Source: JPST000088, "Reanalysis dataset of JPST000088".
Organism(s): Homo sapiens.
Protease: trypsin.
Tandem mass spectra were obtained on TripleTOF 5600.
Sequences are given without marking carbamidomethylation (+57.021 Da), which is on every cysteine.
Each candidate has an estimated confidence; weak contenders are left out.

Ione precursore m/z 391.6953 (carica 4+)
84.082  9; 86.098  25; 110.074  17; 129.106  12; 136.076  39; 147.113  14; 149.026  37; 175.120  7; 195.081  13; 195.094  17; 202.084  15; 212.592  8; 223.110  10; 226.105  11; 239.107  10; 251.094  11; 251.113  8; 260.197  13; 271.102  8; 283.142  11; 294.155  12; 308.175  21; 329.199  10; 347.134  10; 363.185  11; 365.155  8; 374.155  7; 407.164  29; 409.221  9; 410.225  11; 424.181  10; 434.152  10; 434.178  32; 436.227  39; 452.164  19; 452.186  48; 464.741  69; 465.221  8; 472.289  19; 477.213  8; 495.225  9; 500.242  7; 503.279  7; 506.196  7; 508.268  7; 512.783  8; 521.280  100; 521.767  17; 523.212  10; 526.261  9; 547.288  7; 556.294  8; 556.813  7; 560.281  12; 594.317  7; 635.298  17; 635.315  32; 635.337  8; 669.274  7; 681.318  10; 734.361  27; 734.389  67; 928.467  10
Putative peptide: YSNSALGHVNCTIK
Estimated probability: 0.99
Monoisotopic mass: 1562.7511 Da; Share of listed intensity explained: 54%; Backbone bonds with an ion: 9 of 13; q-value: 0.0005; Protein: Reticulon-4 (RTN4, Q9NQC3); Residues: 1091-1104; Measured neutral mass: 1562.752 Da
Annotated peaks:
- imm K-NH3, 84.08
- imm L/I, 86.10
- imm H, 110.07
- imm Y, 136.08
- y1, 147.11
- internal SN, 202.08
- a2, 223.11
- y2, 260.20
- internal GHV, 294.16
- internal LGH, 308.18
- b3-H2O, 347.13
- a4, 424.18
- y7²⁺, 436.23
- b4, 452.19
- y8²⁺, 464.74
- b9²⁺, 465.22
- b5-NH3, 506.20
- y4, 521.28
- b5, 523.21
- y5, 635.32
- y6, 734.39
- y8, 928.47